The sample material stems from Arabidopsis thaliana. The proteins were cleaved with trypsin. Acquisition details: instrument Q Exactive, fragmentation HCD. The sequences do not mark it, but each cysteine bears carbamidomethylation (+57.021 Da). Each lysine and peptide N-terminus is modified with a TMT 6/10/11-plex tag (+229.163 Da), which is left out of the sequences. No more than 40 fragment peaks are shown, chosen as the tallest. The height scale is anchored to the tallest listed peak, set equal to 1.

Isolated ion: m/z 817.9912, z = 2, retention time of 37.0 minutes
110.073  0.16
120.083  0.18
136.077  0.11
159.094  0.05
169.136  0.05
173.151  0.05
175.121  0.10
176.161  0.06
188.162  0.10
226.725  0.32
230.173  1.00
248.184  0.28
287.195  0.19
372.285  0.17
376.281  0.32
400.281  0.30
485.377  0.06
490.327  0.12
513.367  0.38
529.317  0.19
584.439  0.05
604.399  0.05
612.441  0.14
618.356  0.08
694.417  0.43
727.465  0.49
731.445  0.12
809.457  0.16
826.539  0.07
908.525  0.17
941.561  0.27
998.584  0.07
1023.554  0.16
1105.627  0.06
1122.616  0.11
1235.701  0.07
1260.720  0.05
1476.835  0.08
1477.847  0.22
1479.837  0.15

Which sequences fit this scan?
GLLVDVDGFNK - confident, 99%

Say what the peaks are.
imm. F at 120.08, tag ion at 230.17, b1 at 287.20, a2 at 372.29, y1 at 376.28, b2 at 400.28, a3 at 485.38, y2 at 490.33, b3 at 513.37, a4 at 584.44, b4 at 612.44, y9 2+ at 618.36, y4 at 694.42, b5 at 727.47, y5 at 809.46, b6 at 826.54, y6 at 908.53, b7 at 941.56, b8 at 998.58, y7 at 1023.55, y8 at 1122.62, y9 at 1235.70

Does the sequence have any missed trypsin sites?
Count: 0.